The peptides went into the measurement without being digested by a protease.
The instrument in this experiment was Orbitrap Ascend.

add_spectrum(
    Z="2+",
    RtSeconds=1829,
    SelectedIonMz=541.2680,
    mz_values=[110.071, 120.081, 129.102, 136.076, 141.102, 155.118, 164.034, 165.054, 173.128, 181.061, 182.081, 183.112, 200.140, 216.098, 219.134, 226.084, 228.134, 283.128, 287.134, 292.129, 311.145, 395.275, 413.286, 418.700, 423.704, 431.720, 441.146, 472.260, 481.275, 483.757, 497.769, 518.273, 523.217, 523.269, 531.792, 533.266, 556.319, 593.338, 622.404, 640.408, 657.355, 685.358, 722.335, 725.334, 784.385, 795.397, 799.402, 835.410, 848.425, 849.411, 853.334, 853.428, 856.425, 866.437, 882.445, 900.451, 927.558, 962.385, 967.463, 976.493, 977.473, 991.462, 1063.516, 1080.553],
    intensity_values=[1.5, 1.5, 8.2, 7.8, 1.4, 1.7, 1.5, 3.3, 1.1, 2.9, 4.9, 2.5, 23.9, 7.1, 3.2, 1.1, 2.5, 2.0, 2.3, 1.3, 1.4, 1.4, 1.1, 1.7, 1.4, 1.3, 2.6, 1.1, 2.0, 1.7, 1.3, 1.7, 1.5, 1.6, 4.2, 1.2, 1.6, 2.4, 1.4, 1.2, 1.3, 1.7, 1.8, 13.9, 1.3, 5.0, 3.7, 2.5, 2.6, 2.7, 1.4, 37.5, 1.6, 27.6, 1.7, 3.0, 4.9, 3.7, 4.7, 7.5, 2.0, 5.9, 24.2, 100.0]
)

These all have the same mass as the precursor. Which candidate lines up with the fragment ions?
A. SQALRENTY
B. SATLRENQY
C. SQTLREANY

A (SQALRENTY).

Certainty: 99%
Assignments: y1+ 182.081, y2+ 283.128, y6+ 795.397, y7+ 866.437, b2+ 216.098, b3+ 287.134, b5+ 556.319, b6+ 685.358, b7+ 799.402, b8+ 900.451, y7-H2O+ 848.425, y7-NH3+ 849.411, y8-H2O+ 976.493, y8-NH3+ 977.473, b8-H2O+ 882.445, imm. Y 136.076